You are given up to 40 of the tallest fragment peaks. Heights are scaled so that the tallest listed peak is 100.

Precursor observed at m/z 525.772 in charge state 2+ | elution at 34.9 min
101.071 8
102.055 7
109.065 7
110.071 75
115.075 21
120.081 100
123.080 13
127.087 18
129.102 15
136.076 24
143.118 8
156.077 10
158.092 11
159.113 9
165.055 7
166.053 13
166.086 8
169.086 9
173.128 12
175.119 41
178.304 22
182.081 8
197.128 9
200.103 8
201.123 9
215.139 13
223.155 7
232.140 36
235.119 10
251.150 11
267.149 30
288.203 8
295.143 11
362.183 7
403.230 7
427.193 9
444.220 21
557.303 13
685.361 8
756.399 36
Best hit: FFAQLPDGR [99%]
Chemical formula: C49H71N13O13 | Calculated monoisotopic mass: 1049.5294 Da | Bond coverage: 6 of 8 | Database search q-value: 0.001
Marked peaks: immonium Q at 101.071, immonium F at 120.081, y1-NH3 at 158.092, y1 at 175.119, int(AQ) at 200.103, y2 at 232.140, a2 at 267.149, b2 at 295.143, y4-NH3 at 427.193, y4 at 444.220, y5 at 557.303, y6 at 685.361, y7 at 756.399

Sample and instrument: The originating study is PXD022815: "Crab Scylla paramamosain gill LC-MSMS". The material is from Scylla paramamosain. Proteolysis was carried out with trypsin. The peptide ions were fragmented by HCD; the mass spectrometer was Orbitrap Fusion Lumos.